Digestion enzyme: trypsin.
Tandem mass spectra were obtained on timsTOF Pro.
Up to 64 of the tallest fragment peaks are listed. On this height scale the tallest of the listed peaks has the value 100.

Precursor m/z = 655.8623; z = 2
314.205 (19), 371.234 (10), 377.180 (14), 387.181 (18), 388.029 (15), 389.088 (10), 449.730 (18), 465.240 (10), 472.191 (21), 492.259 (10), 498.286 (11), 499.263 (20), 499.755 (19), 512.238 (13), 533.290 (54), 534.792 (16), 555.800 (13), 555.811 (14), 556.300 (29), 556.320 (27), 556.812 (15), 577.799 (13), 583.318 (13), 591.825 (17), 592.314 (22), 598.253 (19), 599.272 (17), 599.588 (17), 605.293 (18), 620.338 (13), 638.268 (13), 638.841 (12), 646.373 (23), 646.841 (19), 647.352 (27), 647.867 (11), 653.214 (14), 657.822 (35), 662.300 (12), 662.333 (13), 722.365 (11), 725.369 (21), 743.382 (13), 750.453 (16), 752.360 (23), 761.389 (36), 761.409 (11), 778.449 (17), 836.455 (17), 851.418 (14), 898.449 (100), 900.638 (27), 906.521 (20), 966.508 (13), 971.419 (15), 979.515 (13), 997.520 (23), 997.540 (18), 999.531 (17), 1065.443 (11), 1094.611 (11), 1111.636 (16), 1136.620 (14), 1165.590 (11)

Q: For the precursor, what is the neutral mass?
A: Using (m/z − 1.00728) × 2, the mass is 1309.710 Da.

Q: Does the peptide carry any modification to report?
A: No, none.

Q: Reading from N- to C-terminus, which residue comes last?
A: Lysine, K.

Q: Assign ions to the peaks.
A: 314.205 b3+ | 387.181 y3-H2O+ | 449.730 y7++ | 465.240 internal-LVHD | 499.263 y8++ | 533.290 y4+ | 555.811 y9++ | 646.373 y5+ | 647.352 precursor-NH3++ | 743.382 y6-H2O+ | 761.409 y6+ | 778.449 b7+ | 898.449 y7+ | 906.521 b8+ | 979.515 y8-H2O+ | 997.540 y8+

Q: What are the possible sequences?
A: SILVHDIKEEK (prob. 99%)

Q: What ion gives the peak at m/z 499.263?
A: m/z 499.263 represents y8++, namely the last 8 residues (VHDIKEEK), charge 2+.

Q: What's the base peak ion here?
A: The identity of the m/z 898.449 peak is y7+: the last 7 residues (HDIKEEK), charge 1+.

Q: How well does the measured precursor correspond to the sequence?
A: By calculation the m/z is 655.8694, which means an error of -10.8 ppm.